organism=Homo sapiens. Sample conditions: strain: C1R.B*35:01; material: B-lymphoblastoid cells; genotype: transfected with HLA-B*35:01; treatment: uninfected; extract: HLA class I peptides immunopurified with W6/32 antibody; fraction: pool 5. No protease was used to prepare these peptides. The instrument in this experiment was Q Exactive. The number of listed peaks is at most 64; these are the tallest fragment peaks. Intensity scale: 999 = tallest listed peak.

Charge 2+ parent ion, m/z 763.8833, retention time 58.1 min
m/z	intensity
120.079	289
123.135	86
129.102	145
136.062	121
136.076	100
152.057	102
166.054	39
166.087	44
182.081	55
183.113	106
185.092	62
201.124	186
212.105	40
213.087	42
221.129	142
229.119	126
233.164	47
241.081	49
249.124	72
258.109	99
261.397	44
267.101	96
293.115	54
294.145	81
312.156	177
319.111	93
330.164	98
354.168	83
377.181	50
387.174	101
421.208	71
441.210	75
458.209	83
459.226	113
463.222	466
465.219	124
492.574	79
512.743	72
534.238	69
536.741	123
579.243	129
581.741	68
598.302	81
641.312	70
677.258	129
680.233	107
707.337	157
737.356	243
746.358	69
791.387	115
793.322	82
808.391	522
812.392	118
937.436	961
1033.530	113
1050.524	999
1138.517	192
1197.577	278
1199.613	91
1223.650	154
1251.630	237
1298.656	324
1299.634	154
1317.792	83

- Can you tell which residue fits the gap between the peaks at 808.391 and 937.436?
  The peaks are 129.045 apart, matching glutamate (E) with residue mass 129.043.

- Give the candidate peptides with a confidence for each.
  EVTFLEASRFAQE (99%)

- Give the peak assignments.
  immonium F (120.079), a2 (201.124), TF-CO internal (221.129), b2 (229.119), TF internal (249.124), y2-H2O (258.109), b3-H2O (312.156), b3 (330.164), b4-H2O (459.226), y11-NH3 2+ (641.312), y6 (737.356), y7 (808.391), y8 (937.436), b9 (1033.530), y9 (1050.524), y10 (1197.577), b11 (1251.630), y11 (1298.656)

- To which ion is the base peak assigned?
  It is y9 at m/z 1050.524: the last 9 residues (LEASRFAQE), charge 1+.

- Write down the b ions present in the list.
  b2, b3, b9 and b11.

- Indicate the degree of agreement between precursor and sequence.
  theoretical_mz=763.8779; error=+7.1 ppm.